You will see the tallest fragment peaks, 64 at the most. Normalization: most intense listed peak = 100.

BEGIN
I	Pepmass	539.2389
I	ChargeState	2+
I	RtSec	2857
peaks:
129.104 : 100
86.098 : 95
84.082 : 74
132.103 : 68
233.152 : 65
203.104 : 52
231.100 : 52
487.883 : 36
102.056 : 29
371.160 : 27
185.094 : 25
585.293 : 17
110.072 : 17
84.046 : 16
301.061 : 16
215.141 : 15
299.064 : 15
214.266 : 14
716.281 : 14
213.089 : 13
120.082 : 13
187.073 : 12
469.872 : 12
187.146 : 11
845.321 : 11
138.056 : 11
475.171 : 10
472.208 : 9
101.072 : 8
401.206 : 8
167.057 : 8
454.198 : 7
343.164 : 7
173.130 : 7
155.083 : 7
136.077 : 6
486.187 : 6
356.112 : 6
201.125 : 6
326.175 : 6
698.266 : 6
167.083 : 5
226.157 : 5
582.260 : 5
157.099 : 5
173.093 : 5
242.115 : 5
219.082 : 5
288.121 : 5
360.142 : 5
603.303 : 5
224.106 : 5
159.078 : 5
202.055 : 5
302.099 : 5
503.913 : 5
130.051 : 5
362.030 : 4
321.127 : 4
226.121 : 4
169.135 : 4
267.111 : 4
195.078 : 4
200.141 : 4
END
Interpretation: TEEDPSGETL
Probability: 99%
Other candidates: none close
Modified residues: none | Matched intensity: 56% | Bonds covered: 6 of 9 | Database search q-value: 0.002 | Taxon: Homo sapiens
Peak assignments: 132.10: y1, 233.15: y2, 603.30: y6, 231.10: b2, 360.14: b3, 475.17: b4, 716.28: b7, 845.32: b8, 215.14: y2-H2O, 401.21: y4-H2O, 585.29: y6-H2O, 213.09: b2-H2O, 698.27: b7-H2O, 203.10: a2, 157.10: int PS-CO, 159.08: int GE-CO, 167.08: int PS-H2O, 185.09: int PS, 187.07: int GE, 224.11: int PSG-H2O, 242.12: int PSG, 288.12: int GET, 371.16: int PSGE, 472.21: int PSGET, 84.05: immonium E-H2O, 86.10: immonium L/I, 102.06: immonium E

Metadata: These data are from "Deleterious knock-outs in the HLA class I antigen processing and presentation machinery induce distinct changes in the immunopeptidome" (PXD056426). Taxonomy: Homo sapiens. Sample conditions: strain: HAP1; material: cultured cells; extract: HLA class I immunopeptides (W6/32 immunoprecipitation). Undigested sample; no protease applied. Spectra were recorded on Q Exactive HF using HCD fragmentation.